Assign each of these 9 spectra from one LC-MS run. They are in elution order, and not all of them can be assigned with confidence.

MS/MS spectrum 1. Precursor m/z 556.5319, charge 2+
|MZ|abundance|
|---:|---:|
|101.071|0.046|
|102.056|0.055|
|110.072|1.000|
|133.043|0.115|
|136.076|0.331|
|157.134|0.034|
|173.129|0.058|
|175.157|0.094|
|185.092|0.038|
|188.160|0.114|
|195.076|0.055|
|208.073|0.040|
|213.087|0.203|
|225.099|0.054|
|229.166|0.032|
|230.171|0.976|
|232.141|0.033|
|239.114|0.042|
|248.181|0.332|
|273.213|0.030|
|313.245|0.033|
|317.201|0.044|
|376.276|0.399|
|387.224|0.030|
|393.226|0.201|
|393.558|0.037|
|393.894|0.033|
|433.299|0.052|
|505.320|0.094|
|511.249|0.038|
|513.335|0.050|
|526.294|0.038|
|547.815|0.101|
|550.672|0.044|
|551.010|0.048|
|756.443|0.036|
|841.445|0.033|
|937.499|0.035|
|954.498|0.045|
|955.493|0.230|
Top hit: unknown

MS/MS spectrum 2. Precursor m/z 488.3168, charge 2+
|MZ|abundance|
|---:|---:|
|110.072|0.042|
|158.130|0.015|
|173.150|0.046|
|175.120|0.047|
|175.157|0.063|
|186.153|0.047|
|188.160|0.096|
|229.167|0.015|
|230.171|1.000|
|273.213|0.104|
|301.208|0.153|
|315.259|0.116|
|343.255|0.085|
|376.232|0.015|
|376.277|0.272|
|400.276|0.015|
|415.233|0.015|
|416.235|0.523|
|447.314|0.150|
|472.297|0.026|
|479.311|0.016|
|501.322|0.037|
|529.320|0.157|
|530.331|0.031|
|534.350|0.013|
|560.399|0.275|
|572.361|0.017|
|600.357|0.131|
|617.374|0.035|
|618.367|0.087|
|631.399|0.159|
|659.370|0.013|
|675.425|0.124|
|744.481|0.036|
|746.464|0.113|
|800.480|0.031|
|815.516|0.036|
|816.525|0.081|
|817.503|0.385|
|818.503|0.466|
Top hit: unknown

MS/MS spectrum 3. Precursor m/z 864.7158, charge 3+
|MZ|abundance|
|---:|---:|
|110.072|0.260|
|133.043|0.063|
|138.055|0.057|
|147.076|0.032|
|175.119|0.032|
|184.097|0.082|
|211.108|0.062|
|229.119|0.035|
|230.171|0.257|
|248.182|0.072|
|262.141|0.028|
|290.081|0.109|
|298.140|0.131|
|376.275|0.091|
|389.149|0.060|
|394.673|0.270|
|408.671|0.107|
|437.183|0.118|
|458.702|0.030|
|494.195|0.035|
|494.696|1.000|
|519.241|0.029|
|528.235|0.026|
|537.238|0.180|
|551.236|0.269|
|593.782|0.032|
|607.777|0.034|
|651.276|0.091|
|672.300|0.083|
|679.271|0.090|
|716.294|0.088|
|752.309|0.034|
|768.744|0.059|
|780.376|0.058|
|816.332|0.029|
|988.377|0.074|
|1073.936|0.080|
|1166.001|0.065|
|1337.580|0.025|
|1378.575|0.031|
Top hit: not identified

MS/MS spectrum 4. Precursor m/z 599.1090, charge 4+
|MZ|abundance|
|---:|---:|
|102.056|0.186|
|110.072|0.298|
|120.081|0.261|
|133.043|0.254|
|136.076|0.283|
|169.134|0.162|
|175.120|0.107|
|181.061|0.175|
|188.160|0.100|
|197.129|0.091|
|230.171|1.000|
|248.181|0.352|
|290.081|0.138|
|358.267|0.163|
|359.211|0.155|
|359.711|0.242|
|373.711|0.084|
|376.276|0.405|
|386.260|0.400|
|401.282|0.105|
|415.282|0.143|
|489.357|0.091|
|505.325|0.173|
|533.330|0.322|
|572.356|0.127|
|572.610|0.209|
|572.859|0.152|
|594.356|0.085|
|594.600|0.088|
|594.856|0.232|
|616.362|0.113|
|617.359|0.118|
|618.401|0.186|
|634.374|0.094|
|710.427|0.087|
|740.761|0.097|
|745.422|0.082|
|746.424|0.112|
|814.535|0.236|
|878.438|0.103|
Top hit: unknown

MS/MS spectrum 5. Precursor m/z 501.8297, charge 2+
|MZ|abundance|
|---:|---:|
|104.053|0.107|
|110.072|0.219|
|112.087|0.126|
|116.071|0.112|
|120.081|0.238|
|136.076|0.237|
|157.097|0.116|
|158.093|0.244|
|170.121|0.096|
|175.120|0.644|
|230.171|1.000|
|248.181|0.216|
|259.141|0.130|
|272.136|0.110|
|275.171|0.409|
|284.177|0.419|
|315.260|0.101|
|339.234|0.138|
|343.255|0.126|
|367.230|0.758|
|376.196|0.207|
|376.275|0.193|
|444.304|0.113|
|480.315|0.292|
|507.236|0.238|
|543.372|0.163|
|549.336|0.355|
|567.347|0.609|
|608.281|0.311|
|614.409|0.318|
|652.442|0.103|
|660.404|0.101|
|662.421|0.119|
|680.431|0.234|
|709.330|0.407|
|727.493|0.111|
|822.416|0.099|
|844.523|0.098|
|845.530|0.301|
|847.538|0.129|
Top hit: [TMT6plex]-LTVALTR
Confidence: 90%
PTMs: a TMT 6/10/11-plex tag on the N-terminus; Protein match: Fibronectin (FN1, A0ABI7ZUC0)
Annotated peaks: 112.09 imm R-17 | 158.09 y1-17 | 175.12 y1 | 230.17 tag ion | 259.14 y2-17 | 315.26 a1 | 343.26 b1 | 444.30 b2 | 543.37 b3 | 614.41 b4 | 660.40 y6 | 727.49 b5
Probably co-isolated: [TMT6plex]-HLSLLTTMSNR [z=3] - 376.20 y3 | 480.32 b2 | 507.24 y4 | 567.35 b3 | 608.28 y5 | 680.43 b4 | 709.33 y6 | 822.42 y7

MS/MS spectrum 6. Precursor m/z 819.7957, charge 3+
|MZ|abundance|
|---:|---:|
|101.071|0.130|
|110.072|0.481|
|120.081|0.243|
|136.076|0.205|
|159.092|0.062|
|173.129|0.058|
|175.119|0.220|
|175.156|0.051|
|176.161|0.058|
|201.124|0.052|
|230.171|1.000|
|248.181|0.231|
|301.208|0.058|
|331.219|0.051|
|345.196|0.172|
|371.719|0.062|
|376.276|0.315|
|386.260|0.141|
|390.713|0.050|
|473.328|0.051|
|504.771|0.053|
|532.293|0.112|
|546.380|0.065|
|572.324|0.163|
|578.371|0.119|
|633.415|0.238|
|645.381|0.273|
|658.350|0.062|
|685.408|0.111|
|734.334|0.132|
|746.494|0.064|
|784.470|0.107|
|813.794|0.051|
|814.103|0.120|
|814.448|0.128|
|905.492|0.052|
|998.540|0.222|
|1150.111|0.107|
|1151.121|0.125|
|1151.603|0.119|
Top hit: [TMT6plex]-ASGSLPYAQNLQDHLSGLK[TMT6plex]
Confidence: 90%
PTMs: a TMT 6/10/11-plex tag on the N-terminus and a TMT 6/10/11-plex tag on K19; Protein match: Vitellogenin domain-containing protein (APOB, A0ABI7X5H2)
Annotated peaks: 101.07 imm Q | 110.07 imm H | 136.08 imm Y | 230.17 tag ion | 301.21 b1 | 376.28 y1 | 532.29 b4 | 546.38 y3 | 633.42 y4 | 645.38 b5 | 746.49 y5 | 813.79 p-18^3 | 814.10 p-17^3 | 905.49 b7 | 998.54 y16-17^2

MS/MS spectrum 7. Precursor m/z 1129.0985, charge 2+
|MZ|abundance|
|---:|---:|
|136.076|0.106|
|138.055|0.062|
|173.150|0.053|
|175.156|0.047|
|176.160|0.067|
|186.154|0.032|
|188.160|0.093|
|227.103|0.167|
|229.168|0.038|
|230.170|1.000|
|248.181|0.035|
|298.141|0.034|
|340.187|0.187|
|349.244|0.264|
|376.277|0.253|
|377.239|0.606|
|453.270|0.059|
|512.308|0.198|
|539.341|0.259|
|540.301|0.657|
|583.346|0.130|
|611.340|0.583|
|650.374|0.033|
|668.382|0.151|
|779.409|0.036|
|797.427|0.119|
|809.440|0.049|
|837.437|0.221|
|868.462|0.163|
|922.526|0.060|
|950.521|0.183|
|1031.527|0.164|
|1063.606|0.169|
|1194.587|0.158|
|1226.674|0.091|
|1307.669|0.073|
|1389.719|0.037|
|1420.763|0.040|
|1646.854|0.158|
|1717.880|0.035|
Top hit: no reliable match

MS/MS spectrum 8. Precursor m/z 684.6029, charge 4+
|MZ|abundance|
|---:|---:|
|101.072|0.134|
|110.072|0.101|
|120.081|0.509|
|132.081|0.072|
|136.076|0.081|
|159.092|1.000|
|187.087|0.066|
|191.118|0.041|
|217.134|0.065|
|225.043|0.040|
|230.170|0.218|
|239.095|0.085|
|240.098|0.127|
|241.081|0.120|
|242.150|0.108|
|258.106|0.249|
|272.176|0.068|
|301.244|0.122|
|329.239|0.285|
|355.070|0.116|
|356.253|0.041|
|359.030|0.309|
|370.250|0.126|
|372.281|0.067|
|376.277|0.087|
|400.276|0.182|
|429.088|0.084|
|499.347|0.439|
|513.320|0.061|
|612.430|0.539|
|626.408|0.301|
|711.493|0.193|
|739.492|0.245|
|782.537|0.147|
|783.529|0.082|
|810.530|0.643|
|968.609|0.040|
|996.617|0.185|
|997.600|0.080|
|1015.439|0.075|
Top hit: unknown

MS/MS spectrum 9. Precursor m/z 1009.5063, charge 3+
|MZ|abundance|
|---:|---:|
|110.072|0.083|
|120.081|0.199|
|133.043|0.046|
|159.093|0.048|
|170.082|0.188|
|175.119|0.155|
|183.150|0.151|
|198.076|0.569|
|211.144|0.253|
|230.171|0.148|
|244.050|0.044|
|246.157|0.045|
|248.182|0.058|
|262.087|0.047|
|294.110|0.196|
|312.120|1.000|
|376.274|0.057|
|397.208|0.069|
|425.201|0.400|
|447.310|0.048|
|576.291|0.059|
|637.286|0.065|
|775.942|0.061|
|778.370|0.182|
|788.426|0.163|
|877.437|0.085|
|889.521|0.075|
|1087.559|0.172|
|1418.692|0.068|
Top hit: unassigned

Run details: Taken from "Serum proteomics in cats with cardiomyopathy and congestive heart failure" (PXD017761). The sample analysed here came from Felis catus. The study looks for serum protein biomarkers of feline primary cardiomyopathy with congestive heart failure. Serum from cats with cardiomyopathy and congestive heart failure, cats with asymptomatic cardiomyopathy and healthy cats was compared by TMT-based quantitative proteomics. Each run is a TMT sixplex pool of five samples plus a pooled internal standard. Sample conditions: material: serum. Proteolytic enzyme: trypsin. Measurements were performed with Q Exactive as the instrument.